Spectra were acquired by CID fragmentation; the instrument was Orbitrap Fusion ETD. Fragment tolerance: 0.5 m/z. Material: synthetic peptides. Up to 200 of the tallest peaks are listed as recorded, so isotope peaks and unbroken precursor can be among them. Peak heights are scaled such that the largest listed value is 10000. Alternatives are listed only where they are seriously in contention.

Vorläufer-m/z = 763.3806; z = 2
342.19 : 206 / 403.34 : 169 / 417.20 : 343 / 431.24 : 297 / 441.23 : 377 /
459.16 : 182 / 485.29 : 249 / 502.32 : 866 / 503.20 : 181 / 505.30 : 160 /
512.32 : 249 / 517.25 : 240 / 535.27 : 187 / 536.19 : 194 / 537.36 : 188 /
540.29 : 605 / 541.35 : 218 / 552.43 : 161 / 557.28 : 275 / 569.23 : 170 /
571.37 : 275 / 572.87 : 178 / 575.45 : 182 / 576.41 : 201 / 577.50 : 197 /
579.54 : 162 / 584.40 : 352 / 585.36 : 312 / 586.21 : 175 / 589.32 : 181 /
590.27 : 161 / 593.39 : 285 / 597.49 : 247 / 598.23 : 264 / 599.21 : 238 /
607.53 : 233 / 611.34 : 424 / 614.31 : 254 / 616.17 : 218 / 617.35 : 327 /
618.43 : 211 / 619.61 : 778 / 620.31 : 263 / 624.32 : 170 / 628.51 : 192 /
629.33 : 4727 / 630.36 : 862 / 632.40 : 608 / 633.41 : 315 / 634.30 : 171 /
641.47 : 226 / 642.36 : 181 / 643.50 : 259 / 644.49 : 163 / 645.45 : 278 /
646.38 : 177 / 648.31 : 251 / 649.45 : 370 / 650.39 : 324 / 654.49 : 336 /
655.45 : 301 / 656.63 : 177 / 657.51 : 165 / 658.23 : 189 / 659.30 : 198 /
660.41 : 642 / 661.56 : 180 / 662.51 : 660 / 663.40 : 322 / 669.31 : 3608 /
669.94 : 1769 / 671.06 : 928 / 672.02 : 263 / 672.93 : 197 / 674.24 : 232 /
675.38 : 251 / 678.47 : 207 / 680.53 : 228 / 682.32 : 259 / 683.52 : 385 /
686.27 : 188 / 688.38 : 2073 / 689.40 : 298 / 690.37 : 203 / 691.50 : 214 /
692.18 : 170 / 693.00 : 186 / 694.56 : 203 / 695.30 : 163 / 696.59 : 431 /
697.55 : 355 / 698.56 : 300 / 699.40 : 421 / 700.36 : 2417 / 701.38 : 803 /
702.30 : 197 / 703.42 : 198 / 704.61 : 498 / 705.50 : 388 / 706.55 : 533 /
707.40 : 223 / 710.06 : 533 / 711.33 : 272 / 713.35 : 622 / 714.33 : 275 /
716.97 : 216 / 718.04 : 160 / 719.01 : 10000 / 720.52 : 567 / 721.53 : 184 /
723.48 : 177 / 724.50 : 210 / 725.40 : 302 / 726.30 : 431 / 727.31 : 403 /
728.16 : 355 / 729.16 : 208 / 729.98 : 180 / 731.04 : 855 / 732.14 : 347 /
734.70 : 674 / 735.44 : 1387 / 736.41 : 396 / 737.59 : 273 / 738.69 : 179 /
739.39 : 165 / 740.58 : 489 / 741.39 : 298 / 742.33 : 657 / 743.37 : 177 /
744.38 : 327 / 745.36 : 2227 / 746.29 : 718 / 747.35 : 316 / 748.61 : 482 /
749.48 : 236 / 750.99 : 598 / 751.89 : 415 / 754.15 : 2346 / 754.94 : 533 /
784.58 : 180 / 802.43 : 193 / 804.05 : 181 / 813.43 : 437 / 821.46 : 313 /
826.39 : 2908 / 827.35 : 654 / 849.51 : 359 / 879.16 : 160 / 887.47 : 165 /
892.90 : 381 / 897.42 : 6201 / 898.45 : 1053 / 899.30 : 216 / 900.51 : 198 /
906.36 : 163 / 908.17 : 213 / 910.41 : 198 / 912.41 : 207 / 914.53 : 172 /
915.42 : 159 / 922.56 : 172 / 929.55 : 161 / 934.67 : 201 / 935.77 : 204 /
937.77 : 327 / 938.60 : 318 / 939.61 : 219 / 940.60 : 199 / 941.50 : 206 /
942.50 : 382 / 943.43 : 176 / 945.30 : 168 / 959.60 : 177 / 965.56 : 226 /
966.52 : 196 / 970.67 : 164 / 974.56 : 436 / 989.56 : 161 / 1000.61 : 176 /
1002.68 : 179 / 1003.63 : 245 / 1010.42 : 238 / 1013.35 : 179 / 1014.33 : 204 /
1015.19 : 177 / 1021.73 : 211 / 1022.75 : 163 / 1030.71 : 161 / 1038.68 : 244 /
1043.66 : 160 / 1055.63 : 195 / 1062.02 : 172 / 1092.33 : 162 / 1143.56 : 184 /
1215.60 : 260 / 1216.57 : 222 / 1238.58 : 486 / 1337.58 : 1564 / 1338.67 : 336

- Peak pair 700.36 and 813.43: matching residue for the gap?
  The spacing of 113.07 matches leucine or isoleucine (L/I), whose residue mass is 113.08.

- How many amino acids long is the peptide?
  14 residues in total.

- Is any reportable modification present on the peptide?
  No, there is none to report.

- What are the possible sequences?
  - HADFLELAPDEVVA	very high, 99%

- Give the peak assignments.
  417.20 y(4)
629.33 y(6)
630.36 y(6) iso1
669.31 b(12)++
682.32 y(7)-H2O
700.36 y(7)
701.38 y(7) iso1
713.35 b(6)
714.33 b(6) iso1
719.01 b(13)++
754.15 parent-H2O++
813.43 y(8)
826.39 b(7)
827.35 b(7) iso1
897.42 b(8)
898.45 b(8) iso1
942.50 y(9)
943.43 y(9) iso1
1238.58 b(11)
1337.58 b(12)
1338.67 b(12) iso1

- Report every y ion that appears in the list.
  y4, y6, y7, y8 and y9.

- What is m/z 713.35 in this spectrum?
  m/z 713.35: b(6), the first 6 residues (HADFLE), charge 1+.